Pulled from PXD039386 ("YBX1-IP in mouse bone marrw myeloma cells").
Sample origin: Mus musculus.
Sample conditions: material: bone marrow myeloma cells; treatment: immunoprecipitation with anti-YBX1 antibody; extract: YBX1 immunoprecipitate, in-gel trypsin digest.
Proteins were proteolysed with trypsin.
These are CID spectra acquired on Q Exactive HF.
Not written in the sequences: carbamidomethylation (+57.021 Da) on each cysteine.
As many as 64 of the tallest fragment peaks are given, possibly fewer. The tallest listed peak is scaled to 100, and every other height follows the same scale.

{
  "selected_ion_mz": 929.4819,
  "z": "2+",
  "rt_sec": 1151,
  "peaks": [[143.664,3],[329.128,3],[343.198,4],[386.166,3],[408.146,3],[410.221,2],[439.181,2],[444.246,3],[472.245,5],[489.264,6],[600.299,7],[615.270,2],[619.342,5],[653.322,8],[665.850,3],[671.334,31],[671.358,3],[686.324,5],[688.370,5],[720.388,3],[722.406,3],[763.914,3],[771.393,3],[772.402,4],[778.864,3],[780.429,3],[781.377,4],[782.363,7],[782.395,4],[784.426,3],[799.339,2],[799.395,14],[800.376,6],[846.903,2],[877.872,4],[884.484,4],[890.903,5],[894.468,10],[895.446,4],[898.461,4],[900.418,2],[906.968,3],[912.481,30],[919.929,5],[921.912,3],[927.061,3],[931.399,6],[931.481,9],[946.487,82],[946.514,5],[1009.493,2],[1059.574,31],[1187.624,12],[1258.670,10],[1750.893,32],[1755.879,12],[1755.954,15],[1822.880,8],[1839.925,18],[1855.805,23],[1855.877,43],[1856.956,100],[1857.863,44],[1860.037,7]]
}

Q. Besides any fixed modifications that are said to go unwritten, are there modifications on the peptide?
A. No, nothing to report.

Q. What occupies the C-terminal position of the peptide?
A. Lysine, i.e. K.

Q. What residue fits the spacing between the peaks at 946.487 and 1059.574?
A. The two peaks differ by 113.087; this matches leucine or isoleucine (L/I), residue mass 113.084.

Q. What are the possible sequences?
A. LTQEQAQLPETSGTNIK, probability 99%

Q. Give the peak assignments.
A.
- y6, 619.342
- y7, 720.388
- y9, 946.487
- y10, 1059.574
- y11, 1187.624
- y12, 1258.670
- b3, 343.198
- b4, 472.245
- b5, 600.299
- b6, 671.334
- b7, 799.395
- b8, 912.481
- b6-H2O, 653.322
- b7-H2O, 781.377
- b7-NH3, 782.363
- b8-H2O, 894.468
- b8-NH3, 895.446
- a4, 444.246
- a8, 884.484
- internal QEQ, 386.166

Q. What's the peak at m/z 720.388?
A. Ion: y7. m/z: 720.388. Corresponds to the last 7 residues (TSGTNIK), charge 1+.